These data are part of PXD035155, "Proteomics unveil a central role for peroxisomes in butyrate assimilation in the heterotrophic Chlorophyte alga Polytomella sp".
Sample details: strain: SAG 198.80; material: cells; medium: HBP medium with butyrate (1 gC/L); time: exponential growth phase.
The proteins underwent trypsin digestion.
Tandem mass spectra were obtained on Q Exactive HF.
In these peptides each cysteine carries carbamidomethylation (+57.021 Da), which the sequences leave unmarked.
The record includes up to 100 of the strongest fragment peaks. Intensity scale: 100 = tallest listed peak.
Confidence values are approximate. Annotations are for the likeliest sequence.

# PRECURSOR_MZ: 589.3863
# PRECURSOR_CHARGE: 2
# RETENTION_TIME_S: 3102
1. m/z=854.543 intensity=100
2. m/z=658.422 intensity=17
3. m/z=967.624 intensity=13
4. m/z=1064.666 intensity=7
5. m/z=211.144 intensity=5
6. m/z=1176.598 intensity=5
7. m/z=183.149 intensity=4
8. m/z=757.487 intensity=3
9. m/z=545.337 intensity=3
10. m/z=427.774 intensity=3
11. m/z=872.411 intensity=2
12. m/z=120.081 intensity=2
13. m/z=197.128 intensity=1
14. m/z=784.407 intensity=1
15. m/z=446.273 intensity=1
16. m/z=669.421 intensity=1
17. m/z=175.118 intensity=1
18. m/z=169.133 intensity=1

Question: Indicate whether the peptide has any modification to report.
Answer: Modifications to report: none.

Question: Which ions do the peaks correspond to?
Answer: 175.118 [y1], 446.273 [y4], 545.337 [y5], 658.422 [y6], 757.487 [y7], 854.543 [y8], 427.774 [y8^2], 967.624 [y9], 211.144 [b2], 183.149 [a2], 169.133 [internal PV-CO], 197.128 [internal PV]

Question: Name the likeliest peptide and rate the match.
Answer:
- IPIPVLVSLAR (firm, 99%)

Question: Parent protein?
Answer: Uncharacterized protein (PPAR00522_LOCUS17100, A0A7S0YMV7, Polytomella parva), residues 429 to 439.